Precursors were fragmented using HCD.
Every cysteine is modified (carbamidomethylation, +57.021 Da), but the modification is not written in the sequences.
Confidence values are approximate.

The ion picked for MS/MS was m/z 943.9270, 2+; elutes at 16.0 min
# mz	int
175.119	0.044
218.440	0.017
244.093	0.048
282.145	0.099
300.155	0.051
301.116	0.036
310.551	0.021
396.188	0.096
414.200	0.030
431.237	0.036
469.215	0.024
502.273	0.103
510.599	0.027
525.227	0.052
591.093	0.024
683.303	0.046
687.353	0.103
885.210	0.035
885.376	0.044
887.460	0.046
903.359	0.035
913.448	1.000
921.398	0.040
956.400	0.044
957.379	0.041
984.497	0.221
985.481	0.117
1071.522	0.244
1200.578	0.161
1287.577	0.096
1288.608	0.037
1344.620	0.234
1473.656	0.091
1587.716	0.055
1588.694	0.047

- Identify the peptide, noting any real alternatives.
  - (ac)-EKNEGSESAPEGQAQQR (prob. 99%)

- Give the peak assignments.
    175.119 y1+
  244.093 internal NE
  282.145 b2-H2O+
  300.155 b2+
  301.116 internal NEG
  396.188 b3-H2O+
  414.200 b3+
  431.237 y3+
  502.273 y4+
  525.227 b4-H2O+
  687.353 y6+
  885.376 b8-H2O+
  903.359 b8+
  913.448 y8+
  956.400 b9-H2O+
  957.379 b9-NH3+
  984.497 y9+
  1071.522 y10+
  1200.578 y11+
  1287.577 y12+
  1344.620 y13+
  1473.656 y14+
  1587.716 y15+

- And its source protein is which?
  Y-box-binding protein 1 (YBX1, P67809), residues 169 to 185.

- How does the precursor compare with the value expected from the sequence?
  theoretical_mz=943.9274; error=-0.4 ppm.

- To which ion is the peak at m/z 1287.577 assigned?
  Ion: y12+. m/z: 1287.577. Corresponds to the last 12 residues (SESAPEGQAQQR), charge 1+.